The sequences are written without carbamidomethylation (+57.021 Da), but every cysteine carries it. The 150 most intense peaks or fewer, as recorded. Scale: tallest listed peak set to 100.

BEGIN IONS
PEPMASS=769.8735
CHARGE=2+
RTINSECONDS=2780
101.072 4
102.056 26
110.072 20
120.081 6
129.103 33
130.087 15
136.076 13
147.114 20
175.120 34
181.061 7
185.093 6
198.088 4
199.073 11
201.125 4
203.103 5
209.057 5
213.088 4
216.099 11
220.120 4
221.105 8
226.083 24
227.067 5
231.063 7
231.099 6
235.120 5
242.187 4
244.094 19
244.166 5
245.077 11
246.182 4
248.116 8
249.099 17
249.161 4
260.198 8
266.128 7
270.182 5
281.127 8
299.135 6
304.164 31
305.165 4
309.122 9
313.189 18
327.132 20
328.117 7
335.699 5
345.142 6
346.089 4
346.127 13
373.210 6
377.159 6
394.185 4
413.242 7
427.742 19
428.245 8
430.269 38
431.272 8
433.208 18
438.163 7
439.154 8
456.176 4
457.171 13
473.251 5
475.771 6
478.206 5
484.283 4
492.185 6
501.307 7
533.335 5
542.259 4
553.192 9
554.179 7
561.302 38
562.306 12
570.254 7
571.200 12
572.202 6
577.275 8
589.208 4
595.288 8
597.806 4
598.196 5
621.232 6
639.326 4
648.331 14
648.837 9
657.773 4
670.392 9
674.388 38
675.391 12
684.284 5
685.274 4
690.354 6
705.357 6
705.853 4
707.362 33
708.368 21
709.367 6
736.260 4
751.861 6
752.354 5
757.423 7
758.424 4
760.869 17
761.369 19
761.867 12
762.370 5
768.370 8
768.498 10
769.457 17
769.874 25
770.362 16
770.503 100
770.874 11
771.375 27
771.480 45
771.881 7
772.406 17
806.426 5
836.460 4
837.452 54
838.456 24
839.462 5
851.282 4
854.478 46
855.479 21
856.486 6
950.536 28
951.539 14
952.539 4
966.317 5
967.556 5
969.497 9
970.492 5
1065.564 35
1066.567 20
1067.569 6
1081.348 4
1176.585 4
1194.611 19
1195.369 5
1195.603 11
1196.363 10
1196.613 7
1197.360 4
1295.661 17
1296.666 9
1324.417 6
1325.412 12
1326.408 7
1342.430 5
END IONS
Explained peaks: 102.056 = a1 | 136.076 = immonium Y | 175.120 = y1 | 203.103 = int. TE-CO | 213.088 = int. TE-H2O | 216.099 = a2 | 226.083 = b2-H2O | 227.067 = b2-NH3 | 231.099 = int. TE | 242.187 = int. IK | 244.094 = b2 | 245.077 = int. ED | 304.164 = y2 | 305.165 = y2 isotope | 327.132 = b3-H2O | 328.117 = b3-NH3 | 345.142 = b3 | 346.127 = int. TED | 433.208 = y3 | 456.176 = b4-H2O | 475.771 = y7++ | 561.302 = y4 | 562.306 = y4 isotope | 571.200 = b5-H2O | 572.202 = b5-H2O isotope | 589.208 = b5 | 597.806 = y9++ | 639.326 = y10-H2O++ | 648.331 = y10++ | 648.837 = y10++ isotope | 674.388 = y5 | 675.391 = y5 isotope | 684.284 = b6-H2O | 685.274 = b6-NH3 | 705.357 = y11++ | 705.853 = y11++ isotope | 760.869 = prec-H2O++ | 761.369 = prec-NH3++ | 761.867 = prec-NH3++ isotope | 762.370 = prec-NH3++ 2nd isotope | 769.874 = prec++ | 837.452 = y6 | 838.456 = y6 isotope | 839.462 = y6 2nd isotope | 950.536 = y7 | 951.539 = y7 isotope | 952.539 = y7 2nd isotope | 1065.564 = y8 | 1066.567 = y8 isotope | 1067.569 = y8 2nd isotope | 1194.611 = y9 | 1295.661 = y10 | 1296.666 = y10 isotope
What it could be:
* ENTEDLYIKEER	very high, 99%
Matched intensity: 43%
Backbone bonds with an ion: 11 of 11
Source protein: homoisocitrate dehydrogenase (LYS12, Q5A9D9)
Location: 141-152
Residues the ladder does not order: none

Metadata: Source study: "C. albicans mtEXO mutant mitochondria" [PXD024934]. Organism: Candida albicans. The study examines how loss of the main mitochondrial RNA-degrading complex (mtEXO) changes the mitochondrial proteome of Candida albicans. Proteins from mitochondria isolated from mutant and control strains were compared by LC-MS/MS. Sample details: material: isolated mitochondria; extract: FASP trypsin digest. The digesting enzyme was trypsin. Mass spectrometer LTQ Orbitrap Elite, fragmentation HCD.